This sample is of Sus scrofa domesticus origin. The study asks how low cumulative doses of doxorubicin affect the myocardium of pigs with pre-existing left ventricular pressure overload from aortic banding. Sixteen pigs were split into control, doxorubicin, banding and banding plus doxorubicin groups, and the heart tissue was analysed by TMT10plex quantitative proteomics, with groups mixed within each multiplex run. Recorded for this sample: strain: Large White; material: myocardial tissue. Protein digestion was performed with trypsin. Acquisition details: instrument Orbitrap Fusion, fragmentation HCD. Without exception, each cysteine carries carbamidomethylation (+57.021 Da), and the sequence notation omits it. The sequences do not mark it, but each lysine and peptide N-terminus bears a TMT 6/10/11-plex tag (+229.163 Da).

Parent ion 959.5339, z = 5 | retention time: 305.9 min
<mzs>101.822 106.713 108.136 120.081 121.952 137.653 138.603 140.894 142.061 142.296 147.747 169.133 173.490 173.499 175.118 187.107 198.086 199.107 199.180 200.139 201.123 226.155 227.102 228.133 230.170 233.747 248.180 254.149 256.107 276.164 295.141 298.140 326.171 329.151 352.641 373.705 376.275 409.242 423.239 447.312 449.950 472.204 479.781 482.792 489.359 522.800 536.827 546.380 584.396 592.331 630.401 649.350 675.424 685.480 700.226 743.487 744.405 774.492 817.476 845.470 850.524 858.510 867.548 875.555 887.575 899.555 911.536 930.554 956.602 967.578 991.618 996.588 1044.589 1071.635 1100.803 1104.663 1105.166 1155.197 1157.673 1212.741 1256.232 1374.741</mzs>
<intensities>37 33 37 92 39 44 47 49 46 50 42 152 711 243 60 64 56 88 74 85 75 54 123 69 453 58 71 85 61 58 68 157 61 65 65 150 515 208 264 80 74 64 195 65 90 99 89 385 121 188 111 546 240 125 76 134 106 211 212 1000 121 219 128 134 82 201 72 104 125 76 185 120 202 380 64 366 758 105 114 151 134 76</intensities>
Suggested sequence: SFQGPVLIGSSQGGVNIEDVAAETPEAIVKEPIDIVEGIK, 90%
Elemental formula: C206[13C]12H357N48[15N]3O68
Bonds covered: 15 of 39
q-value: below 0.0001
Observed mass: 4792.633 Da
Residues whose order the peaks leave open: S1-Q3, P5-V6, G9-E23, P25-E26, A27-I28, V29-E31, P32-D34
Peak labels:
y1 +K 376.275
y2 +I 489.359
y3 +G 546.380
y4 +E 675.424
y5 +V 774.492
y6 +I 887.575
y9 +PID 1212.741
y12²⁺ +VKE 899.555
y14²⁺ +AI 991.618
y16²⁺ +PE 1104.663
y17²⁺ +T 1155.197
b3 +SFQ 592.331
b4 +G 649.350
b6 +PV 845.470
b8 +LI 1071.635
a6 817.476
int. GPV 254.149
int. PEA 298.140
int. PID 326.171
int. NIED 472.204
int. PEAIVK 867.548
Imm-F 120.081
intact tag 230.170
y16²⁺ M+1 1105.166